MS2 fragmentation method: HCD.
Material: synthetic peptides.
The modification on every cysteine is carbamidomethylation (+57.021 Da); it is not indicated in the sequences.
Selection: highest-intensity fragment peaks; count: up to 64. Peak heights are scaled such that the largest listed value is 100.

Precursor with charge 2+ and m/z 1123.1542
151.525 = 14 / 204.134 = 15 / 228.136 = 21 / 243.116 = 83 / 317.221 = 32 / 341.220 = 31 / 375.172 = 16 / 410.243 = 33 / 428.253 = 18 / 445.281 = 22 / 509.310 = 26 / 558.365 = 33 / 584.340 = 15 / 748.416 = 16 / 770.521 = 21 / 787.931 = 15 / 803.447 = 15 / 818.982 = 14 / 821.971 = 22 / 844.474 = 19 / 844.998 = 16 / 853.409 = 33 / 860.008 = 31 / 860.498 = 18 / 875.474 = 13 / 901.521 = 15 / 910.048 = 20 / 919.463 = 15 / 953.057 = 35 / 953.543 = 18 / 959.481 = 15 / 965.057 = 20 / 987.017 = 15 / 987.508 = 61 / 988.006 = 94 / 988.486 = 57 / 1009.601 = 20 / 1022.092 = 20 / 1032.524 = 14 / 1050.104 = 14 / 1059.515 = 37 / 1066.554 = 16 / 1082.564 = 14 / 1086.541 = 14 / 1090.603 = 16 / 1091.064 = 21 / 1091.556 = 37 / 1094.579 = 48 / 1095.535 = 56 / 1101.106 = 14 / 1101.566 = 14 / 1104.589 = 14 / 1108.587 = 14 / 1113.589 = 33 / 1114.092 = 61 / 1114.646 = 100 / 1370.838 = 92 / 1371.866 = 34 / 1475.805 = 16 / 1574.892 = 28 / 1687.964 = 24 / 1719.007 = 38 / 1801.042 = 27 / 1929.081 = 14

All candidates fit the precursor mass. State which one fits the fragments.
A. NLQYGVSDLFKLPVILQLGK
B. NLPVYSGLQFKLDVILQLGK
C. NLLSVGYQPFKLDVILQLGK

Candidate C.

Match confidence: 0.99
Peaks accounted for: y2 = 204.134, b2 = 228.136, y3 = 317.221, b3 = 341.220, b4-H2O = 410.243, b4 = 428.253, y4 = 445.281, b5-H2O = 509.310, y5 = 558.365, b6 = 584.340, y7 = 770.521, b14^2 = 787.931, b15^2 = 844.474, y15^2 = 860.008, b8 = 875.474, y17^2 = 953.057, b17^2 = 965.057, y18^2 = 1009.601, b19^2 = 1050.104, b10-H2O = 1101.566, p-NH3^2 = 1114.646, y12 = 1370.838, b13 = 1475.805, b14 = 1574.892, b15 = 1687.964, y15 = 1719.007, b16 = 1801.042, b17 = 1929.081